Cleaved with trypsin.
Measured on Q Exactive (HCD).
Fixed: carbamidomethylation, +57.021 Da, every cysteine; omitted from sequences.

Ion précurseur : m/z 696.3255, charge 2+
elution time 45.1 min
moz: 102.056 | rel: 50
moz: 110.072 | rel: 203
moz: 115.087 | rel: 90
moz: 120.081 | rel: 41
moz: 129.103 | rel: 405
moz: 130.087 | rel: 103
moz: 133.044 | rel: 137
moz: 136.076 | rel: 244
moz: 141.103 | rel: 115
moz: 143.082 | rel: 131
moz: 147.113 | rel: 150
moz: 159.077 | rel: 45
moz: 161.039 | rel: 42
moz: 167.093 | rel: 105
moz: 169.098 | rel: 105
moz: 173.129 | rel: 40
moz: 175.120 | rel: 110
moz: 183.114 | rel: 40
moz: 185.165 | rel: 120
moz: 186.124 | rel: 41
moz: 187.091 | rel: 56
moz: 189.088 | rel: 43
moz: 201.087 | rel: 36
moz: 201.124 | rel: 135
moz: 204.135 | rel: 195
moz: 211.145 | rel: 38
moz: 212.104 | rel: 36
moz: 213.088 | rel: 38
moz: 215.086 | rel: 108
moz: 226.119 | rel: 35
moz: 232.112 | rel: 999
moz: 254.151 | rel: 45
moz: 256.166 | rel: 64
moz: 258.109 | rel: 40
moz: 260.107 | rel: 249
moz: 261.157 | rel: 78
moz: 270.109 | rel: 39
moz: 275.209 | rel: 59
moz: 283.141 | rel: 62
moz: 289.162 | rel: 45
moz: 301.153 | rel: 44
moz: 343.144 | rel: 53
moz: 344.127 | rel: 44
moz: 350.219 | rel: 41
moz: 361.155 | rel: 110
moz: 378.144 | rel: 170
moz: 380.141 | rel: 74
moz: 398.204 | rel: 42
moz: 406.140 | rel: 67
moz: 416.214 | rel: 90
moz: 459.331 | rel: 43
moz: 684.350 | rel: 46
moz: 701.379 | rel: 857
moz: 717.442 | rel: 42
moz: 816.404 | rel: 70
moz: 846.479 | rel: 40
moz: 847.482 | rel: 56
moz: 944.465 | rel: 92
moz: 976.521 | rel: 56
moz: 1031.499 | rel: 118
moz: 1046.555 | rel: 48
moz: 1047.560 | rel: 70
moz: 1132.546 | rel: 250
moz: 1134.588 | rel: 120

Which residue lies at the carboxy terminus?
R, arginine.

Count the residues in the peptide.
Number of residues: 13.

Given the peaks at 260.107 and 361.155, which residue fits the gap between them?
Spacing 101.048 -> threonine (T), residue mass 101.048.

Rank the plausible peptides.
CVTSGADPMALNR [secure, 99%]

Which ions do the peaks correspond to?
m/z 175.120: y1
m/z 289.162: y2
m/z 701.379: y6
m/z 816.404: y7
m/z 944.465: y9
m/z 1031.499: y10
m/z 1132.546: y11
m/z 260.107: b2
m/z 361.155: b3
m/z 684.350: y6-17
m/z 343.144: b3-18
m/z 133.044: a1
m/z 232.112: a2
m/z 173.129: internal VT-28
m/z 183.114: internal VT-18
m/z 189.088: internal TS
m/z 201.124: internal VT
m/z 213.088: internal DP
m/z 344.127: internal DPM

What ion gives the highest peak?
The ion a2 gives the peak at m/z 232.112; it corresponds to the first 2 residues (CV), charge 1+, minus CO.

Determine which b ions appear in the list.
b2 and b3.

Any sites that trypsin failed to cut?
No site was missed.